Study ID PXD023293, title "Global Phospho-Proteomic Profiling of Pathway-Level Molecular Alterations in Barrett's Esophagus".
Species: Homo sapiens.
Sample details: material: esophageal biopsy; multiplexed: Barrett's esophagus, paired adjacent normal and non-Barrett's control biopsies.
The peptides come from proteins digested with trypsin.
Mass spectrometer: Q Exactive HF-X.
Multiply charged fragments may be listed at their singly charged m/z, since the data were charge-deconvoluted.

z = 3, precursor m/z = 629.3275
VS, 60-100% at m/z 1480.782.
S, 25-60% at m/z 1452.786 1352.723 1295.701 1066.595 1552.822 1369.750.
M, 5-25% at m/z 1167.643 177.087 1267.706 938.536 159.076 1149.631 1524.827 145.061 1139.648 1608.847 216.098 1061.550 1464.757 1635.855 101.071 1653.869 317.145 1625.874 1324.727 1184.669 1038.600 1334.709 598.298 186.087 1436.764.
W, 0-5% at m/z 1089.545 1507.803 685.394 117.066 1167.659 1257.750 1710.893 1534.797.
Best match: [+229.1629]-GQNRPGVQTQGQATGSA [0.99]
Modified residues: a TMT 6/10/11-plex tag on the N-terminus
Molecular formula: C73[13C]4H129N26[15N]O28
Calculated monoisotopic mass: 1884.9605 Da
Share of listed intensity explained: 74%
Bonds covered: 8 of 16
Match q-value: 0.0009
Organism: Homo sapiens
Residues whose order the peaks leave open: G1-R4, P5-V7, A13-G15, S16-A17
Peaks accounted for: b12 (1480.782), a12 (1452.786), b11 (1352.723), b10 (1295.701), b8 (1066.595), b9 (1167.643), y2 (177.087), a10 (1267.706), b7 (938.536), y2-H2O (159.076), b9-H2O (1149.631), int GS (145.061), a9 (1139.648), y3-H2O (216.098), immonium Q (101.071), y4-H2O (317.145), a11 (1324.727), a8 (1038.600), b11-H2O (1334.709), int QG (186.087), b4 (685.394), int GS-CO (117.066), b13-NH3 (1534.797)